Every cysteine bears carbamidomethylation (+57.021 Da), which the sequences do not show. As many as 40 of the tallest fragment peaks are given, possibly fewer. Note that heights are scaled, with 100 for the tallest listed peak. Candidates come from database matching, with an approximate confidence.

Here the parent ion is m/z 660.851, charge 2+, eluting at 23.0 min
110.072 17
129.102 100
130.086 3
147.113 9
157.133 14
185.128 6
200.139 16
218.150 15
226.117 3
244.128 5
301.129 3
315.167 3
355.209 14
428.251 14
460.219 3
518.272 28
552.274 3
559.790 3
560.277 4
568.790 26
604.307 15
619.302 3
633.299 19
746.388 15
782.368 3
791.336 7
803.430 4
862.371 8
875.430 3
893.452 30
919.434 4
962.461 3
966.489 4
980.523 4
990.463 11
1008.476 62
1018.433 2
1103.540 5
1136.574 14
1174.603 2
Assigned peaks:
147.113	y1 +K
218.150	y2 +A
355.209	y3 +H
518.272	y4 +Y
633.299	y5 +D
746.388	y6 +I
893.452	y7 +F
1008.476	y8 +D
1136.574	y9 +K
568.790	y9^2
604.307	y10^2 +A
185.128	b2 +LA
428.251	b4 +KD
803.430	b7 +FID
966.489	b8 +Y
552.274	b9^2 +H
129.102	y1-H2O
130.086	y1-NH3
200.139	y2-H2O
990.463	y8-H2O
559.790	y9-H2O^2
560.277	y9-NH3^2
157.133	a2
244.128	KD internal
301.129	YH internal
315.167	AKD internal
110.072	immonium H
Suggested sequence: LAKDFIDYHAK
Conf.: 99%
Next best: none close
Calculated monoisotopic mass: 1319.6874 Da | Intensity explained: 90% | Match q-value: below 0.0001 | Taxon: Sordaria macrospora

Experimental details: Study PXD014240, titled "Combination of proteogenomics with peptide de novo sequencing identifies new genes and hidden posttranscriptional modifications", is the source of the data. Species sampled: Sordaria macrospora. Sample conditions: strain: R19027 (wild type); genotype: wild type; genome: PRJNA391581; material: mycelium; time: 7 days; medium: BMM liquid medium; method: trypsin digestion, pH 8. Proteolysis was carried out with trypsin.